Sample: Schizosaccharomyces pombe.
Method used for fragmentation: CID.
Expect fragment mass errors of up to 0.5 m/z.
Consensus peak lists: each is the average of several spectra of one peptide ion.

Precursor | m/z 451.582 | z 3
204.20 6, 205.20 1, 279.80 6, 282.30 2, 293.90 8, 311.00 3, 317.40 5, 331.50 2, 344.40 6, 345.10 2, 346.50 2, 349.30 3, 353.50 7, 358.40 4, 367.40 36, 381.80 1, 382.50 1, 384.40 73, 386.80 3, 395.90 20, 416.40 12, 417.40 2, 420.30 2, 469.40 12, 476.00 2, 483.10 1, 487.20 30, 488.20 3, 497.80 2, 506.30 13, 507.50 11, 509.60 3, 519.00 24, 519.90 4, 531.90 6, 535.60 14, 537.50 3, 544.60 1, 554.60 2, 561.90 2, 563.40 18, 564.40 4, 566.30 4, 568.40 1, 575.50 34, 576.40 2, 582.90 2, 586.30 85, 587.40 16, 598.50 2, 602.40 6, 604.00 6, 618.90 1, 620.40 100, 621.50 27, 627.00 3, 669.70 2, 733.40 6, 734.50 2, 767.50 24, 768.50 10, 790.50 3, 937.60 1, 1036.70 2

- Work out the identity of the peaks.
  204.20 = y2, 282.30 = y5^2+, 293.90 = b6^2+, 311.00 = y6^2+, 317.40 = y3, 358.40 = b7-H2O^2+, 367.40 = b7^2+, 384.40 = y7^2+, 386.80 = b8-H2O^2+, 395.90 = b8^2+, 416.40 = y4, 417.40 = y4 isotope, 469.40 = b9^2+, 487.20 = b5, 488.20 = b5 isotope, 519.00 = b10^2+, 563.40 = y5, 564.40 = y5 isotope, 566.30 = b11-H2O^2+, 575.50 = b11^2+, 586.30 = b6, 587.40 = b6 isotope, 604.00 = b12^2+, 620.40 = y6, 621.50 = y6 isotope, 733.40 = b7, 734.50 = b7 isotope, 767.50 = y7, 768.50 = y7 isotope, 790.50 = b8

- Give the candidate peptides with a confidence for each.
  RTGGDVFGFVIGK
Assignment confidence: high

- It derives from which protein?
  Probable electron transfer flavoprotein subunit alpha, mitochondrial (SPAC27D7.06, P78790), residues 54 to 66.

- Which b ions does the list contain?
  b5, b6, b7, b8, b9, b10, b11 and b12.

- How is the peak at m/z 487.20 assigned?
  m/z 487.20 is due to b5, that is, the first 5 residues (RTGGD), charge 1+.

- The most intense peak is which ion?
  The annotation at m/z 620.40 is y6, which stands for the last 6 residues (GFVIGK), charge 1+.